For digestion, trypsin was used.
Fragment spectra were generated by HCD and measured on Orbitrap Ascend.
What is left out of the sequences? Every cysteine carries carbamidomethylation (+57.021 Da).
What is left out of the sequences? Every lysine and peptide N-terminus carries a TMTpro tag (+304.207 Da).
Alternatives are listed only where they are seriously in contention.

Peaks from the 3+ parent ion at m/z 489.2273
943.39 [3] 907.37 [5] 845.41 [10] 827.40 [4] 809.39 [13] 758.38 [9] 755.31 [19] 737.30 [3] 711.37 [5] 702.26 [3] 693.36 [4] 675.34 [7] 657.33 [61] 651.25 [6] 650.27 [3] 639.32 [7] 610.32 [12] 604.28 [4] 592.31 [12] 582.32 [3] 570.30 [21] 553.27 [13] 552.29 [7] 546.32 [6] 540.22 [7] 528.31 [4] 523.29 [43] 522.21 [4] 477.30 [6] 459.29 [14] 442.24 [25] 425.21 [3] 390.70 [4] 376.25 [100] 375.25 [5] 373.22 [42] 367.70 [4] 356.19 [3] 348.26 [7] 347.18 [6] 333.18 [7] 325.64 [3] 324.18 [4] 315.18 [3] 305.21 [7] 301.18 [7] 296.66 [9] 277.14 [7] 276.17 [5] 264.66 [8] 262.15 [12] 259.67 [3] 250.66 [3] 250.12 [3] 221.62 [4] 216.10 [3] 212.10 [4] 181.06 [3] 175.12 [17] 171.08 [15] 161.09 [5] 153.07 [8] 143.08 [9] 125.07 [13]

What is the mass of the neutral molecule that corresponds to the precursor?
1464.660 Da; that is (m/z − 1.00728) times 3.

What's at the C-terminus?
Arginine, i.e. R.

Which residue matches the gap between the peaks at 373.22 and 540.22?
The gap amounts to 167.00; the matching residue is serine (S) with phosphorylation at residue mass 167.00.

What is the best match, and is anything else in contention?
AM[Oxidation]STSQS[Phospho]PTR
ID confidence: 99%

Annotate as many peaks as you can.
175.12 (y_1), 276.17 (y_2), 373.22 (y_3), 540.22 (y_4), 755.31 (y_6), 943.39 (y_8), 376.25 (b_1), 523.29 (b_2), 610.32 (b_3), 711.37 (b_4), 356.19 (y_3-NH3), 442.24 (y_4-H3PO4), 522.21 (y_4-H2O), 221.62 (y_4-H3PO4++), 570.30 (y_5-H3PO4), 650.27 (y_5-H2O), 651.25 (y_5-NH3), 325.64 (y_5-H2O++), 657.33 (y_6-H3PO4), 737.30 (y_6-H2O), 758.38 (y_7-H3PO4), 845.41 (y_8-H3PO4), 459.29 (b_2-CH4SO), 546.32 (b_3-CH4SO), 592.31 (b_3-H2O), 693.36 (b_4-H2O), 348.26 (a_1), 582.32 (a_3), 216.10 (internal-SQ), 305.21 (whole tag)

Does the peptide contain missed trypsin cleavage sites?
The peptide contains none.

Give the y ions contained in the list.
y1, y2, y3, y4, y6 and y8.

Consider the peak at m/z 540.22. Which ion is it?
m/z 540.22 is due to y_4, that is, the last 4 residues (SPTR), charge 1+.

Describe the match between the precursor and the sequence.
The calculated value is m/z 489.2274, and the resulting error is -0.3 ppm.